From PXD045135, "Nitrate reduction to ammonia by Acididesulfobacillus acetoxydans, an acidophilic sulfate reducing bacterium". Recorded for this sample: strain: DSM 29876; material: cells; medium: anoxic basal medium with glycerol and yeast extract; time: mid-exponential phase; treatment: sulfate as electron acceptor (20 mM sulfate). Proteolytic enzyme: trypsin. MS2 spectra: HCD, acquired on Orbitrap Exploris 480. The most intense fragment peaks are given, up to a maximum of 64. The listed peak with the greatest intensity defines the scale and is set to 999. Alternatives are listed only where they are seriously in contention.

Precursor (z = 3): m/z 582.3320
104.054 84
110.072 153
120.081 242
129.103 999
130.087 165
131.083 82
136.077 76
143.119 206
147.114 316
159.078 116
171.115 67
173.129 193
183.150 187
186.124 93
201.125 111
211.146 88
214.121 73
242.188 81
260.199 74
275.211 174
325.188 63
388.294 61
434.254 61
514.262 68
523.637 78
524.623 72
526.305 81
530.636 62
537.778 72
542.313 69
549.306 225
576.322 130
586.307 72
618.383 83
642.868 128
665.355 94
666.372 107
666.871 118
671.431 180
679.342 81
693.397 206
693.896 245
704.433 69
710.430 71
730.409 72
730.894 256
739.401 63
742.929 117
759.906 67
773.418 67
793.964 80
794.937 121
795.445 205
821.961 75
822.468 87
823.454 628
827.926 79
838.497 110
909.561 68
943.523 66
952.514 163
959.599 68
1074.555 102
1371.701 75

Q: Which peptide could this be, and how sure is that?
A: VGKELREMMPWLKK
Estimated probability: 0.99

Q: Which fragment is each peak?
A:
ion	m/z
y1	147.11
y2	275.21
y3	388.29
y5	671.43
y10++	666.37
y11++	730.89
y12++	794.94
y13++	823.45
y13+++	549.31
b8	943.52
b9	1074.56
b9++	537.78
b10++	586.31
b11++	679.34
y1-NH3	130.09
b7-NH3	795.45
a2	129.10
parent-H2O+++	576.32
internal-GK	186.12
internal-LK	242.19
imm. M	104.05
y10++ isotope	666.87